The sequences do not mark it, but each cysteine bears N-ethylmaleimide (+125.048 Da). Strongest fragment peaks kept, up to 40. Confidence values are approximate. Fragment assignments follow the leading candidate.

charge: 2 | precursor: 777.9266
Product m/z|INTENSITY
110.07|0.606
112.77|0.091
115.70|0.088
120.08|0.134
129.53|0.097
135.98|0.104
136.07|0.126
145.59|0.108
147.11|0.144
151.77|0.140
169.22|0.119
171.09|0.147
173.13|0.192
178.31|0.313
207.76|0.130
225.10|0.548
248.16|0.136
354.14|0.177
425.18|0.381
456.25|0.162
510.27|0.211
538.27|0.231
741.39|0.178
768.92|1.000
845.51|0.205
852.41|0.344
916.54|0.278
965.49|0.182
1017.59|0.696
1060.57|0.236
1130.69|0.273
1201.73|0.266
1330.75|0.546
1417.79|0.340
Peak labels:
- 147.11: y1 +K
- 248.16: y2 +T
- 845.51: y8
- 916.54: y9 +A
- 1017.59: y10 +T
- 1130.69: y11 +I
- 1201.73: y12 +A
- 1330.75: y13 +E
- 1417.79: y14 +S
- 225.10: b2 +HS
- 354.14: b3 +E
- 425.18: b4 +A
- 538.27: b5 +I
- 852.41: b9
- 965.49: b10 +L
- 768.92: p-H2O++
- 110.07: H immonium
Candidates:
- HSEAITAAALQTLTK (prob. 99%)
Monoisotopic mass: 1553.8413 Da | Mass error: -1.7 ppm | Explained intensity: 71% | Bond coverage: 11 of 14 | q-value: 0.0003 | Precursor neutral mass: 1553.839 Da | Order taken from the database: Q11-L13

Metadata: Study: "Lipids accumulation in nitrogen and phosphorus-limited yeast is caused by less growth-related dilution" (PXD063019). The study covers Yarrowia lipolytica and Rhodotorula toruloides. The sample: strain: IFO0880; material: cells; method: label-free data-dependent acquisition, Orbitrap Fusion Lumos. Enzymatic digestion was performed using trypsin. The data were collected using HCD fragmentation.